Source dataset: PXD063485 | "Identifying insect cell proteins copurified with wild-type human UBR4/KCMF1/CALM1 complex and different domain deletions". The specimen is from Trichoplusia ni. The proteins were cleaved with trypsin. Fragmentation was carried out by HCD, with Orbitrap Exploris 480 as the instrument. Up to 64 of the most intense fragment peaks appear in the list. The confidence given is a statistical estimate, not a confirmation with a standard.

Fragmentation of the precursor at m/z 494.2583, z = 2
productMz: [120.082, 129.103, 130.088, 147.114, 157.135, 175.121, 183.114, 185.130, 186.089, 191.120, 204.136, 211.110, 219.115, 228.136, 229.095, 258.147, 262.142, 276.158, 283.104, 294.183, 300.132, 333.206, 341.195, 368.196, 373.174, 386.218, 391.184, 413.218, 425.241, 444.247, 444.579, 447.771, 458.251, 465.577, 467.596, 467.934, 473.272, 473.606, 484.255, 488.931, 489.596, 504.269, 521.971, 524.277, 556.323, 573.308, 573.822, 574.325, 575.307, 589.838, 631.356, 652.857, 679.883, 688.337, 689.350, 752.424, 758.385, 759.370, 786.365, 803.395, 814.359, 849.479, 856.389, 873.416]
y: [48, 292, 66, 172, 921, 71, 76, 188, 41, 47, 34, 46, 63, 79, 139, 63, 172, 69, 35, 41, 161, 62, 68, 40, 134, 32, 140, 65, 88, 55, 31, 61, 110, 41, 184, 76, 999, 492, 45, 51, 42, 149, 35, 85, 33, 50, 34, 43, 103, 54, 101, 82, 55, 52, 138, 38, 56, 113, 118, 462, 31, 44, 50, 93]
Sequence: AINNAIEDK, probability 0.99
Molecular formula: C41H70N12O16
Monoisotopic mass: 986.5033 Da
Error: -1.2 ppm
Bond coverage: 7 of 8
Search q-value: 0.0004
Source protein: T-complex protein 1 subunit zeta (LOC113496326, A0A7E5VT10)
Location: 397-405
Organism: Trichoplusia ni
Measured neutral mass: 986.502 Da
Order not fixed by the main ion series: A1-I2
Assignments: 129.10 (y1-18); 130.09 (y1-17); 147.11 (y1); 157.14 (a2); 185.13 (b2); 262.14 (y2); 300.13 (internal-NNA); 373.17 (y3-18); 391.18 (y3); 413.22 (b4); 484.26 (b5); 504.27 (y4); 575.31 (y5); 689.35 (y6); 786.37 (y7-17); 803.40 (y7)